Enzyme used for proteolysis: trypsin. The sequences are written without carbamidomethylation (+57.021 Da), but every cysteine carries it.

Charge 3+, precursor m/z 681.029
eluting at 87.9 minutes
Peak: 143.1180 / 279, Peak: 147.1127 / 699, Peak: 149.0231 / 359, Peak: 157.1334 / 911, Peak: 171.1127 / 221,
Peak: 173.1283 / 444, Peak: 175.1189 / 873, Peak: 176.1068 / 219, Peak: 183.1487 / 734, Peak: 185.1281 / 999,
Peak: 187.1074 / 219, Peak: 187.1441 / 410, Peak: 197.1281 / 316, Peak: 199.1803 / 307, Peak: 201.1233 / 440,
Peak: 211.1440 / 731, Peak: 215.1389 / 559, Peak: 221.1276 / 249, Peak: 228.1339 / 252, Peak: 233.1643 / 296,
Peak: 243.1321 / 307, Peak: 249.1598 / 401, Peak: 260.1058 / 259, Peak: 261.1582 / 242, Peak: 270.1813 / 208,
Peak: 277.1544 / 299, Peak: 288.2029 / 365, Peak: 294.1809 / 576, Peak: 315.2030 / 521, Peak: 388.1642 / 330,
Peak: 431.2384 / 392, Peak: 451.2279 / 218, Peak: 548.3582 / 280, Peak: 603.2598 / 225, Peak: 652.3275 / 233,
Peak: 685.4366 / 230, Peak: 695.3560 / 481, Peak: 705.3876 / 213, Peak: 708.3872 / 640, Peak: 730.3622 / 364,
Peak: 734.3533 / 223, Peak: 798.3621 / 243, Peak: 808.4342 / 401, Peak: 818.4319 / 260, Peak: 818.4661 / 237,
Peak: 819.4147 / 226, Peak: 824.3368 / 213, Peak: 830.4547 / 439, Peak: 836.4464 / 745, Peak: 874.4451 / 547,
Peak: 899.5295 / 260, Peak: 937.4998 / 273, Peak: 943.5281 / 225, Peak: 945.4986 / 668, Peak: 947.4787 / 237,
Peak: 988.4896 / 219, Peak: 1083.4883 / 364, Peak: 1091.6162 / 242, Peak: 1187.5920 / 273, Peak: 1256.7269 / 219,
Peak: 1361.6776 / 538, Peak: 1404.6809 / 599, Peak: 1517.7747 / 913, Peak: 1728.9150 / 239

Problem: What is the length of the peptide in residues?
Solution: Number of residues: 17.

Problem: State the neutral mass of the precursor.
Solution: 2040.065 Da [(m/z − 1.00728) × 3].

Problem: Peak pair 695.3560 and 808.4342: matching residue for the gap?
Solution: The gap is 113.0782, which matches leucine or isoleucine (L/I), residue mass 113.0841.

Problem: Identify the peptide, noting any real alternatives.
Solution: IAEPLLTDDKHLTYHFK, probability 0.99

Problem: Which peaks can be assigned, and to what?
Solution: 147.1127 is y1, 157.1334 is a2, 185.1281 is b2, 277.1544 is y2-17, 294.1809 is y2, 431.2384 is y3, 652.3275 is y10^2, 695.3560 is y5, 808.4342 is y6, 874.4451 is b15^2, 945.4986 is y7, 1404.6809 is y11, 1517.7747 is y12

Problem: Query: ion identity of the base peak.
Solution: The ion b2 accounts for m/z 185.1281: the first 2 residues (IA), charge 1+.

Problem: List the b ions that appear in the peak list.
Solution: b2 and b15.

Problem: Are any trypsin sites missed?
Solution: Yes, 1: after K10.

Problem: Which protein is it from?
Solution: Leukotriene A4 hydrolase (M01 family) (G4M023), residues 175 to 191.